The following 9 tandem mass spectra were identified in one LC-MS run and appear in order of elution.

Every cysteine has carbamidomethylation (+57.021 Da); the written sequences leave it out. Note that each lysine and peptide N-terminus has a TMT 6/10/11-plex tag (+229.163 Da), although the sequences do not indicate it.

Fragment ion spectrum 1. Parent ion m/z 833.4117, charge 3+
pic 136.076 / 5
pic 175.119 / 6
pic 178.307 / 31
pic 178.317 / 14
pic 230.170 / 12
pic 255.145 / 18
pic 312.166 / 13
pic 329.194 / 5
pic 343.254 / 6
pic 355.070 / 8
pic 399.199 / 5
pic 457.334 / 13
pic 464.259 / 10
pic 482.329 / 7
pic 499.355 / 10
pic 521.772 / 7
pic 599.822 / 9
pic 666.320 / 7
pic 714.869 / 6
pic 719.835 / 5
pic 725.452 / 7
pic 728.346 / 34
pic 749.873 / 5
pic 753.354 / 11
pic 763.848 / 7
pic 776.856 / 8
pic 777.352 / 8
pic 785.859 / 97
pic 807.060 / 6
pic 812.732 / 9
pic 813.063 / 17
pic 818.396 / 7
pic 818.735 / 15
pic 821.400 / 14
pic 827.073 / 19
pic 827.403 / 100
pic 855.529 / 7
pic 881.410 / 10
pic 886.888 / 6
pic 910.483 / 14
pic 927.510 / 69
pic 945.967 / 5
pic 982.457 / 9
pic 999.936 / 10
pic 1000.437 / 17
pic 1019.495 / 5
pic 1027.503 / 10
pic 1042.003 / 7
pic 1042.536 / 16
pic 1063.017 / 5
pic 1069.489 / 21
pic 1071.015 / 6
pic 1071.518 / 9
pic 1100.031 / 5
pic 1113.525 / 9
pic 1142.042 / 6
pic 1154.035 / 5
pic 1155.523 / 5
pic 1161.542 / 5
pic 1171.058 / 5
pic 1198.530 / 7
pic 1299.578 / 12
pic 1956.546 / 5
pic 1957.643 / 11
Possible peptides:
#1 LRPESDDRTESTQSSYSGPR isolated at M+1, 0.99
Modified residues: only the fixed ones
Cleavages seen: 15 of 19
Residues whose order the peaks leave open: P3-E4, S5-D6, S15-S17
Peak identities: 136.076 imm(Y), 175.119 y1, 230.170 tag ion, 255.145 y2-NH3, 312.166 y3-NH3, 329.194 y3, 343.254 b1, 399.199 y4-NH3, 464.259 b6++, 482.329 b2-NH3, 499.355 b2, 521.772 b7++, 599.822 b8++, 666.320 y6, 714.869 b10++, 719.835 y13-NH3++, 725.452 b4, 728.346 y13++, 749.873 b11-NH3++, 753.354 y7, 776.856 y14-H2O++, 777.352 y14-NH3++, 785.859 y14++, 827.073 precursor-H2O+++, 827.403 precursor-NH3+++, 881.410 y8, 886.888 y16++, 910.483 b6-NH3, 927.510 b6, 982.457 y9, 999.936 y18++, 1000.437 y18++ isotope, 1042.536 b7, 1069.489 y10, 1113.525 b18++, 1198.530 y11, 1299.578 y12

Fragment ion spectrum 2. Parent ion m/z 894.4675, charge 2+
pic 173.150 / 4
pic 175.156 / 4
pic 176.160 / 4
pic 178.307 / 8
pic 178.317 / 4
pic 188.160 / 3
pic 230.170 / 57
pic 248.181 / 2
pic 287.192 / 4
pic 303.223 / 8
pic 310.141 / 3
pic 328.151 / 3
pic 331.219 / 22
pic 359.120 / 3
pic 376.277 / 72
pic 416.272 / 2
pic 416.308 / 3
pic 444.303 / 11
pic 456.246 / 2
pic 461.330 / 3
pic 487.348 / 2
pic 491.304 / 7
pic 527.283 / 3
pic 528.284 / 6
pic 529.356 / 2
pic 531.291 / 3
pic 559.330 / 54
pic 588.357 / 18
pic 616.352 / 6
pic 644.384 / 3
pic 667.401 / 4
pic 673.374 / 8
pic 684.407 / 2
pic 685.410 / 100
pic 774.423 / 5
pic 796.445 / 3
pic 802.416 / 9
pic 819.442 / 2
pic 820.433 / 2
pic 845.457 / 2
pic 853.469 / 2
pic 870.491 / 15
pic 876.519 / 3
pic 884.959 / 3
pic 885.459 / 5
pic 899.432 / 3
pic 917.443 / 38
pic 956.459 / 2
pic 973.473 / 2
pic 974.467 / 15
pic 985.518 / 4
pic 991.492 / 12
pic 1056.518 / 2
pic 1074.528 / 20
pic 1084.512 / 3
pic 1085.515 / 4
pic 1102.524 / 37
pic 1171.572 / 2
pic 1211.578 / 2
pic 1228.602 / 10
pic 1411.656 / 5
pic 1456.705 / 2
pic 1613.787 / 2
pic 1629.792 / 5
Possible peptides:
#1 TLDGGEDGQPPDK isolated at M+1, 0.99
Modified residues: only the fixed ones
Cleavages seen: 12 of 12
Residues whose order the peaks leave open: none
Peak identities: 230.170 tag ion, 303.223 a1, 310.141 int(PPD), 331.219 b1, 359.120 int(DGGE), 376.277 y1, 416.308 a2, 444.303 b2, 491.304 y2, 559.330 b3, 588.357 y3, 616.352 b4, 667.401 y4-H2O, 673.374 b5, 685.410 y4, 774.423 a6, 796.445 y5-NH3, 802.416 b6, 853.469 y6-NH3, 870.491 y6, 884.959 precursor-H2O++, 885.459 precursor-NH3++, 899.432 b7-H2O, 917.443 b7, 956.459 b8-H2O, 974.467 b8, 985.518 y7, 1074.528 a9, 1084.512 b9-H2O, 1085.515 b9-H2O isotope, 1102.524 b9, 1171.572 y9, 1211.578 y10-NH3, 1228.602 y10, 1411.656 b12, 1456.705 y12

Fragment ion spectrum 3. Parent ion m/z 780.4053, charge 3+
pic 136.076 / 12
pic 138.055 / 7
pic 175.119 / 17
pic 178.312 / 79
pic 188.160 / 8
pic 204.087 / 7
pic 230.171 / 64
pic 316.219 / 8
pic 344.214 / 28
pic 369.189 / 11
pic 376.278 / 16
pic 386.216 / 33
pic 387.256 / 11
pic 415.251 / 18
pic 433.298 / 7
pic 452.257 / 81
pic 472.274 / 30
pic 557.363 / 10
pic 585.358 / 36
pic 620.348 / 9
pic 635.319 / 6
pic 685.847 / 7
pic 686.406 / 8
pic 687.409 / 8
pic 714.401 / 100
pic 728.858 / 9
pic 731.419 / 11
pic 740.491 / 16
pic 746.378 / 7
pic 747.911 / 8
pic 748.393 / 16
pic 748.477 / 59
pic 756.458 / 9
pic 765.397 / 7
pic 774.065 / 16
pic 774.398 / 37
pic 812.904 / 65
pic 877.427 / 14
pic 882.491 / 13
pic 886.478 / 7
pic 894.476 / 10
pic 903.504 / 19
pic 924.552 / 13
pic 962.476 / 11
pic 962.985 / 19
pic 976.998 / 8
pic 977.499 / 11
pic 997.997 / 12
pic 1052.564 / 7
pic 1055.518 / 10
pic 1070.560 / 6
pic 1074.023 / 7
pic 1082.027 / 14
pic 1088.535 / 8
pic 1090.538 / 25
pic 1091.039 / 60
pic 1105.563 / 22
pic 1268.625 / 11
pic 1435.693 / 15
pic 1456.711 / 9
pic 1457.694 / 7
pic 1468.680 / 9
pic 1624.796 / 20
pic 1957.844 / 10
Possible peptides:
#1 NAGIEPASTYSDCKPGGR isolated at M+1, 0.99
Modified residues: only the fixed ones
Cleavages seen: 11 of 17
Residues whose order the peaks leave open: P6-A7, S8-T9, S11-D12, C13-K14, P15-G17
Peak identities: 136.076 imm(Y), 175.119 y1, 230.171 tag ion, 316.219 a1, 344.214 b1, 369.189 y4-NH3, 386.216 y4, 387.256 a2, 415.251 b2, 452.257 y6++, 472.274 b3, 557.363 a4, 585.358 b4, 686.406 a5, 687.409 a5 isotope, 714.401 b5, 728.858 y11++, 774.065 precursor-H2O+++, 774.398 precursor-NH3+++, 812.904 y13++, 877.427 y14++, 882.491 b7, 886.478 y6-NH3, 903.504 y6, 962.476 y16++, 962.985 y16++ isotope, 976.998 b14++, 977.499 b14++ isotope, 997.997 y17++, 1052.564 b9-H2O, 1074.023 b17-NH3++, 1088.535 y8-NH3, 1105.563 y8, 1268.625 y9, 1435.693 b12, 1456.711 y11, 1624.796 y13

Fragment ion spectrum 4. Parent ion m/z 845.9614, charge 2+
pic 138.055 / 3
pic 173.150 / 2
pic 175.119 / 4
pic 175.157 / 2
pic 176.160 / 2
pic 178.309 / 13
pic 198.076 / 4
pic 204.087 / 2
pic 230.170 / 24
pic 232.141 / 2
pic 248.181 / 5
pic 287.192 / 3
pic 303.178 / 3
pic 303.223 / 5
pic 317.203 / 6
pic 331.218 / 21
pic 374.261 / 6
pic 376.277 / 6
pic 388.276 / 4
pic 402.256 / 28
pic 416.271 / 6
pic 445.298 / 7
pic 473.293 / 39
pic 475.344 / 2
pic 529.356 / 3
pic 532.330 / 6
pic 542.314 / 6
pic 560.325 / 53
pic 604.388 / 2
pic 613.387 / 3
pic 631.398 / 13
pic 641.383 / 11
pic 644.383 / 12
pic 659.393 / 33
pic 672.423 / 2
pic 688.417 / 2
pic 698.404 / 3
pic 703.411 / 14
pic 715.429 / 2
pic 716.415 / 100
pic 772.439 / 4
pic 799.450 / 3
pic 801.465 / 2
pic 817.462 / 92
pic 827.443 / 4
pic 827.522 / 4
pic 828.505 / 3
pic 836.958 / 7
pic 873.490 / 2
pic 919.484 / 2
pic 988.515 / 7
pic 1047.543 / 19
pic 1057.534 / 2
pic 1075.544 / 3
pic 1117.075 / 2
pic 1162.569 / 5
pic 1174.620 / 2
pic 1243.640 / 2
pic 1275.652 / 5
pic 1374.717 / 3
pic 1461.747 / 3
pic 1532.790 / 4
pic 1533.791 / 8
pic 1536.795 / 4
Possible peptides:
#1 SVLN[+0.9840]GATDSVSVVGR, 0.99
Modified residues: deamidation on N4
Cleavages seen: 11 of 14
Residues whose order the peaks leave open: G5-A6, S11-V13
Peak identities: 175.119 y1, 230.170 tag ion, 232.141 y2, 317.203 b1, 388.276 a2, 416.271 b2, 529.356 b3, 644.383 b4, 703.411 y7, 772.439 b6, 836.958 precursor-H2O++, 873.490 b7, 919.484 y9, 988.515 b8, 1047.543 y11, 1057.534 b9-H2O, 1075.544 b9, 1162.569 y12, 1174.620 b10, 1243.640 b11-H2O, 1275.652 y13, 1374.717 y14

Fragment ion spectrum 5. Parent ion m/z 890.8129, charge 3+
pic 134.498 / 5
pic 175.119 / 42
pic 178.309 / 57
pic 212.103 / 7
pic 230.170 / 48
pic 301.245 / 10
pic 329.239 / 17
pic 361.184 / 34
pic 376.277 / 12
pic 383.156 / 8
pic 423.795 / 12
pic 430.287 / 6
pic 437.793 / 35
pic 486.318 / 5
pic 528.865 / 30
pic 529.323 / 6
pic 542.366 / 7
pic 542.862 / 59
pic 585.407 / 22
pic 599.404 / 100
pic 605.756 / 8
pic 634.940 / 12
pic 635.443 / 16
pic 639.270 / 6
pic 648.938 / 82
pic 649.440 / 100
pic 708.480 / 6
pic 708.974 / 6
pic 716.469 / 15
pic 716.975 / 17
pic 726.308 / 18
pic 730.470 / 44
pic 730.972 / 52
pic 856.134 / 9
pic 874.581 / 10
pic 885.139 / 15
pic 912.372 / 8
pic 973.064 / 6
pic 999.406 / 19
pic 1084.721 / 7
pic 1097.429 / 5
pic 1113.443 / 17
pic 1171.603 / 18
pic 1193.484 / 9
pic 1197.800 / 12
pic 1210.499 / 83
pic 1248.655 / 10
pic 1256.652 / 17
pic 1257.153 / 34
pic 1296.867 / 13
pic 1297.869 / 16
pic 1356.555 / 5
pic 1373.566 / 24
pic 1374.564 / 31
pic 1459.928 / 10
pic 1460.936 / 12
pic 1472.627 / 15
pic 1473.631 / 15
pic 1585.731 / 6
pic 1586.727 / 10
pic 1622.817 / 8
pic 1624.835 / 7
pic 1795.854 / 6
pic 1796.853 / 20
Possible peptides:
#1 VTSKPILVYPNSGESYDADR isolated at M+1, 0.99
Modified residues: only the fixed ones
Cleavages seen: 15 of 19
Residues whose order the peaks leave open: S3-K4, G13-E14, Y16-D17, A18-D19
Peak identities: 175.119 y1, 212.103 int(PN), 230.170 tag ion, 301.245 a1, 329.239 b1, 361.184 y3, 430.287 b2, 437.793 b4++, 486.318 b5++, 542.862 b6++, 599.404 b7++, 605.756 y11++, 639.270 y5, 648.938 b8++, 649.440 b8++ isotope, 726.308 y6, 730.470 b9++, 730.972 b9++ isotope, 874.581 b4, 912.372 y8, 999.406 y9, 1084.721 b6, 1113.443 y10, 1193.484 y11-NH3, 1197.800 b7, 1210.499 y11, 1296.867 b8, 1297.869 b8 isotope, 1373.566 y12, 1374.564 y12 isotope, 1459.928 b9, 1460.936 b9 isotope, 1472.627 y13, 1473.631 y13 isotope, 1585.731 y14, 1586.727 y14 isotope, 1795.854 y16, 1796.853 y16 isotope

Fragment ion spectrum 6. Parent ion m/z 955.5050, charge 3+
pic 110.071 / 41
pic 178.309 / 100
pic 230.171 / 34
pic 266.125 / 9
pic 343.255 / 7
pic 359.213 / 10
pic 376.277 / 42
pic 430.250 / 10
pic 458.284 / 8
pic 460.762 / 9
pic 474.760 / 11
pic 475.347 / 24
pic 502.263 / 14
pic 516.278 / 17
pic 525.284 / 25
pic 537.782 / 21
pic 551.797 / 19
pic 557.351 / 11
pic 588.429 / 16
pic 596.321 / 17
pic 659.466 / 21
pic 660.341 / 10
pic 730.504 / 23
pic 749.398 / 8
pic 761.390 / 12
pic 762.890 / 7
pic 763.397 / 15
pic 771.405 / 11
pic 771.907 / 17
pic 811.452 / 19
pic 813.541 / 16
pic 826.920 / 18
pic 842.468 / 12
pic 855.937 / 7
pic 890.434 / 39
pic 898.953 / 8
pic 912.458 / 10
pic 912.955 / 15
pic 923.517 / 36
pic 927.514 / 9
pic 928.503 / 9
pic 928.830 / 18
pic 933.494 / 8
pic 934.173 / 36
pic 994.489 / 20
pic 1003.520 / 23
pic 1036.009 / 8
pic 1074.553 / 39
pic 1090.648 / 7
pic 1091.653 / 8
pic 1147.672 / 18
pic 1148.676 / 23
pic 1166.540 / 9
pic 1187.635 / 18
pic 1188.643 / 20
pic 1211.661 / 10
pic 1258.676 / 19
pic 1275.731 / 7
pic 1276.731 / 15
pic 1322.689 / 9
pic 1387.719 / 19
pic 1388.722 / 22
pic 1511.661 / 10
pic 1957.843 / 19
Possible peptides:
#1 EATETELALAEHQGNYM[+15.9949]AAIVK isolated at M+1, 0.99
Modified residues: oxidation on M17
Cleavages seen: 18 of 21
Residues whose order the peaks leave open: T3-E4, G14-N15, Y16-M17
Peak identities: 110.071 imm(H), 230.171 tag ion, 359.213 b1, 376.277 y1, 430.250 b2, 475.347 y2, 588.429 y3, 659.466 y4, 660.341 b4, 730.504 y5, 761.390 b5, 762.890 b12++, 763.397 b12++ isotope, 813.541 y6-CH4SO, 826.920 b13++, 890.434 b6, 912.458 b15++, 912.955 b15++ isotope, 1003.520 b7, 1074.553 b8, 1090.648 y8-CH4SO, 1091.653 y8-CH4SO isotope, 1147.672 y9-CH4SO, 1148.676 y9-CH4SO isotope, 1187.635 b9, 1188.643 b9 isotope, 1211.661 y9, 1258.676 b10, 1275.731 y10-CH4SO, 1276.731 y10-CH4SO isotope, 1322.689 y10-NH3, 1387.719 b11, 1388.722 b11 isotope

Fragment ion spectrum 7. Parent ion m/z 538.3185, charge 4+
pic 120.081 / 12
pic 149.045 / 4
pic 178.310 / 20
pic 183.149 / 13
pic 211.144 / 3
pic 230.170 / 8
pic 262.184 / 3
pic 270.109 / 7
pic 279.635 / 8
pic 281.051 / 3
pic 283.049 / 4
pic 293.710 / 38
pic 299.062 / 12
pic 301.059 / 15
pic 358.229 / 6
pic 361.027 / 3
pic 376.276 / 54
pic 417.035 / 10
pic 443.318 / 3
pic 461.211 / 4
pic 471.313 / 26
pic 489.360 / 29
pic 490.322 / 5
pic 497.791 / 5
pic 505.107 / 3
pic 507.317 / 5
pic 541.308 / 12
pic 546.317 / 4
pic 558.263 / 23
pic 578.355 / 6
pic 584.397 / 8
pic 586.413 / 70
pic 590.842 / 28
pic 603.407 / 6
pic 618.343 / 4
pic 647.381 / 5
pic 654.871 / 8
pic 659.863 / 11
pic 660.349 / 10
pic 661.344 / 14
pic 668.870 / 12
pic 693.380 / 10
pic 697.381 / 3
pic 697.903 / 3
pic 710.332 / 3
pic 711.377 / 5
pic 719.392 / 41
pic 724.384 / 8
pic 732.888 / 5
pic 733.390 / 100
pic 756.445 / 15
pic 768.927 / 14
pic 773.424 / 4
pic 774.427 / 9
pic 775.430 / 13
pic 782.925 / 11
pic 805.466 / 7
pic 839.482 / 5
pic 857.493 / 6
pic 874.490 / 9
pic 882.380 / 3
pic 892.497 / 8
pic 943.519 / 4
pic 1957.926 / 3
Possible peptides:
#1 GAIIGDTIVSGTEVPIK + a sodium ion in place of a proton (+21.982 Da) (site open), 0.90
Peak identities: 183.149 int(PI-CO), 211.144 int(PI), 230.170 tag ion, 293.710 y3++, 358.229 b2, 376.276 y1, 443.318 a3, 471.313 b3, 489.360 y2, 497.791 y7++, 541.308 y8++, 584.397 b4, 586.413 y3, 590.842 y9++, 647.381 y10++, 697.903 y11++, 756.445 b6, 839.482 b7-H2O, 857.493 b7

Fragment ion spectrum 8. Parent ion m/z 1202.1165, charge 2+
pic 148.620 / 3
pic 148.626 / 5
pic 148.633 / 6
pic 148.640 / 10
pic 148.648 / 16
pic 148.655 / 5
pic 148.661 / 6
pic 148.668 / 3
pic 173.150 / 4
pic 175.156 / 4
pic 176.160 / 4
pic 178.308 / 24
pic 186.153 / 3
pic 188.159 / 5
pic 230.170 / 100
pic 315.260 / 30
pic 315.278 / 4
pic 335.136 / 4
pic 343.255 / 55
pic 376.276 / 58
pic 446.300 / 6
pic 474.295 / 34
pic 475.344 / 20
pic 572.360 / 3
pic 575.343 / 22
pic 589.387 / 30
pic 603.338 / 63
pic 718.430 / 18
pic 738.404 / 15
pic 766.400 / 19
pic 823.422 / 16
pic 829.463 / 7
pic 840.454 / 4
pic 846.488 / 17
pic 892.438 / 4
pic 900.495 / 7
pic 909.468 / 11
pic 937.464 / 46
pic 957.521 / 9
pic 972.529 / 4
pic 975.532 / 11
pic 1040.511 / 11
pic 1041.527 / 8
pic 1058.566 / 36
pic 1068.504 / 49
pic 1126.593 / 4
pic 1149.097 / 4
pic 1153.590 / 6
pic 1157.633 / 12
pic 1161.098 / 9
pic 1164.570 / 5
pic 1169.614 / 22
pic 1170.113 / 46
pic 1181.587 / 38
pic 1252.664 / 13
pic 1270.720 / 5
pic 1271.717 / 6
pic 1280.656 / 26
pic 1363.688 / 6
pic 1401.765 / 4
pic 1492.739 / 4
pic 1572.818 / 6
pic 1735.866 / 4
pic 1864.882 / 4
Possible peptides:
#1 LMEYGNMLVM[+15.9949]EQENVK isolated at M+1, 0.99
Modified residues: oxidation on M10
Cleavages seen: 15 of 15
Residues whose order the peaks leave open: none
Peak identities: 230.170 tag ion, 315.260 a1, 335.136 int(YGN), 343.255 b1, 376.276 y1, 446.300 a2, 474.295 b2, 475.344 y2, 572.360 y3-NH3, 575.343 a3, 589.387 y3, 603.338 b3, 718.430 y4, 738.404 a4, 766.400 b4, 823.422 b5, 829.463 y5-NH3, 846.488 y5, 909.468 a6, 937.464 b6, 957.521 y6-H2O, 975.532 y6, 1040.511 a7, 1058.566 y7-CH4SO, 1068.504 b7, 1153.590 a8, 1157.633 y8-CH4SO, 1164.570 b8-NH3, 1169.614 precursor-CH4SO++, 1170.113 precursor-CH4SO++ isotope, 1181.587 b8, 1252.664 a9, 1270.720 y9-CH4SO, 1271.717 y9-CH4SO isotope, 1280.656 b9, 1363.688 b10-CH4SO, 1401.765 y10-CH4SO, 1492.739 b11-CH4SO, 1572.818 y12-CH4SO

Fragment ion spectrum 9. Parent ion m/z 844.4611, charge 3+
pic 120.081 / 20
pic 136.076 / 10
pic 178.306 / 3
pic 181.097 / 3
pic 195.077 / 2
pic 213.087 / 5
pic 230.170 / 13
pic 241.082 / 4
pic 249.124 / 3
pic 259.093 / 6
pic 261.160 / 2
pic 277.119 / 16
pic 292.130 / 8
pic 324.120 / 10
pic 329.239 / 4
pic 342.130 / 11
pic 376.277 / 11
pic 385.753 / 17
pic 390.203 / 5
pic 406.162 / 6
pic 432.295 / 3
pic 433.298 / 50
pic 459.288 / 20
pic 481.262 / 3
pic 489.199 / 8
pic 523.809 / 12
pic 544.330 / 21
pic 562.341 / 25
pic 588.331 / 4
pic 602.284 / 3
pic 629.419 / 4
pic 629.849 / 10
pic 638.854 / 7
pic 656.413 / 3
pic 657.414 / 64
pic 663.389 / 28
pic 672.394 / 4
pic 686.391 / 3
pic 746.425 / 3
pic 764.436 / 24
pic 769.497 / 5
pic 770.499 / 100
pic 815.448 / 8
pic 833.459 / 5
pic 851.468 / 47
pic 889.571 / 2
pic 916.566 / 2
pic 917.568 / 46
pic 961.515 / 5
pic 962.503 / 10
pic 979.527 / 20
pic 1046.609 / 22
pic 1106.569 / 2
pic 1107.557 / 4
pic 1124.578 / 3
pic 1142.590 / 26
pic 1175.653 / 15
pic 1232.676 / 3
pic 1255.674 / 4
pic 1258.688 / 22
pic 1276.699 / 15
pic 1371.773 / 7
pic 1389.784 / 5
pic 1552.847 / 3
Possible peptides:
#1 VSGAILFEETLYQSTTEGK, 0.99
Modified residues: only the fixed ones
Cleavages seen: 16 of 18
Cleavage: one end was not made by the enzyme
Residues whose order the peaks leave open: S2-A4
Peak identities: 120.081 imm(F), 136.076 imm(Y), 230.170 tag ion, 241.082 int(EE-H2O), 249.124 int(FE-CO), 259.093 int(EE), 261.160 int(LF), 277.119 int(FE), 292.130 int(YQ), 329.239 b1, 376.277 y1, 390.203 int(LFE), 406.162 int(FEE), 433.298 y2, 481.262 y7-H2O++, 544.330 b4, 562.341 y3, 629.419 a5, 657.414 b5, 663.389 y4, 746.425 y5-H2O, 764.436 y5, 770.499 b6, 833.459 y6-H2O, 851.468 y6, 889.571 a7, 917.568 b7, 961.515 y7-H2O, 962.503 y7-NH3, 979.527 y7, 1046.609 b8, 1124.578 y8-H2O, 1142.590 y8, 1175.653 b9, 1255.674 y9, 1258.688 b10-H2O, 1276.699 b10, 1371.773 b11-H2O, 1389.784 b11, 1552.847 b12

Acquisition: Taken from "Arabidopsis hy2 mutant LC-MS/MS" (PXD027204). Sample source (organism): Arabidopsis thaliana. Experimental condition: strain: Col-4; material: seedlings; genotype: wild type; medium: half-strength Murashige and Skoog, 1% sucrose, agar; fraction: 5. Protein digestion was performed with trypsin. Note that the data were acquired on Orbitrap Fusion Lumos with HCD fragmentation.